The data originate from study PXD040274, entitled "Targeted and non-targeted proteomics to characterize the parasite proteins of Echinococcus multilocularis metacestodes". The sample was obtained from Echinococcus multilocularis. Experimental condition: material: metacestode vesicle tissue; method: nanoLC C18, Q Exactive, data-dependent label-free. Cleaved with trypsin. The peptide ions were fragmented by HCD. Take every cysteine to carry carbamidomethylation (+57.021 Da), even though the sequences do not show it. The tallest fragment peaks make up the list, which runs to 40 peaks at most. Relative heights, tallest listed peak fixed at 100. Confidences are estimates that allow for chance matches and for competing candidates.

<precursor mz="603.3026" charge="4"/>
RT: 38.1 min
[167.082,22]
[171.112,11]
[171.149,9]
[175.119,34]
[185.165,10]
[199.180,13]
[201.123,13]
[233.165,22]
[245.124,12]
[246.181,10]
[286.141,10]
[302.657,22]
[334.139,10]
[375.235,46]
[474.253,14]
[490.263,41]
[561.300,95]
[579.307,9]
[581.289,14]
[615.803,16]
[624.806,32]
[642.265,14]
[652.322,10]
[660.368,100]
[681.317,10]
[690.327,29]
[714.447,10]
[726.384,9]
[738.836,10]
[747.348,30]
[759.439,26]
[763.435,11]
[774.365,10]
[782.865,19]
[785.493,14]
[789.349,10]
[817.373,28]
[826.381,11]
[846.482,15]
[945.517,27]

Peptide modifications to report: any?
None to report.

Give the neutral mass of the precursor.
It is 2409.181 Da, since (m/z − 1.00728) × 4 gives that value.

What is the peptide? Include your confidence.
KPGMTRDDLFSMNASVVADLSR
Confidence: near certain, 99%
Lower-ranked matches: none

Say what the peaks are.
171.112 (int. VA), 175.119 (y1), 201.123 (int. LS), 245.124 (y2-NH3), 286.141 (int. VAD), 375.235 (y3), 490.263 (y4), 561.300 (y5), 581.289 (b10²⁺), 615.803 (b11-H2O²⁺), 624.806 (b11²⁺), 660.368 (y6), 681.317 (b12-H2O²⁺), 690.327 (b12²⁺), 738.836 (b13-NH3²⁺), 747.348 (b13²⁺), 759.439 (y7), 782.865 (b14²⁺), 817.373 (b15-H2O²⁺), 826.381 (b15²⁺)

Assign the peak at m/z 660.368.
m/z 660.368, ion y6, the last 6 residues (VADLSR), charge 1+.

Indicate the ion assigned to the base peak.
m/z 660.368 represents y6, namely the last 6 residues (VADLSR), charge 1+.